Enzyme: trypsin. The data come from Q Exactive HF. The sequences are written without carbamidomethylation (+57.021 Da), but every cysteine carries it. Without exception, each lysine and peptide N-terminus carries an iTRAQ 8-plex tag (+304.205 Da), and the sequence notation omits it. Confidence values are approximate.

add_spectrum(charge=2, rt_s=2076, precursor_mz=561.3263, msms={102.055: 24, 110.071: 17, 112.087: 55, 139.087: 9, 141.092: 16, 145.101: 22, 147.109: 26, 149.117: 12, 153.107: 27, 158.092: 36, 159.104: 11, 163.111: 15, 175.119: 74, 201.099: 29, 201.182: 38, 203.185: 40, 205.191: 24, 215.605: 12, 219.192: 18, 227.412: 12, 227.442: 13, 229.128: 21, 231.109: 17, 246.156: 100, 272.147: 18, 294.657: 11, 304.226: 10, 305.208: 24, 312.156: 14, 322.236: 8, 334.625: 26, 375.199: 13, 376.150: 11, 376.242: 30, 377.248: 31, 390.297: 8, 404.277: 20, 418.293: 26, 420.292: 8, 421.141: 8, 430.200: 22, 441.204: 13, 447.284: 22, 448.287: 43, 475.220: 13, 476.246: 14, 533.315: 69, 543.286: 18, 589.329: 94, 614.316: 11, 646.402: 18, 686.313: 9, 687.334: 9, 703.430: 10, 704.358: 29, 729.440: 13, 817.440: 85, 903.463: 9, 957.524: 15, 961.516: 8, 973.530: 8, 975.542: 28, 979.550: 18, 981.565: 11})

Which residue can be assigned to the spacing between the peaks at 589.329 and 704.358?
The gap amounts to 115.029; the matching residue is aspartate (D) at residue mass 115.027.

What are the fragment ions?
175.119,y1 +R
246.156,y2 +A
375.199,y3 +E
476.246,y4 +T
589.329,y5 +L
704.358,y6 +D
418.293,b1 +L
646.402,b3 +DL
158.092,y1-NH3
229.128,y2-NH3
687.334,y6-NH3
729.440,b4-H2O
390.297,a1
102.055,Imm-E
112.087,Imm-R-NH3

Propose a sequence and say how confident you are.
LDLTEAR 90%; alternatively IDLTEAR 10%
The I/L forms fit the peaks equally well.

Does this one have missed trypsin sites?
No site was missed.

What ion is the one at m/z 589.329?
m/z 589.329 is due to y5, that is, the last 5 residues (LTEAR), charge 1+.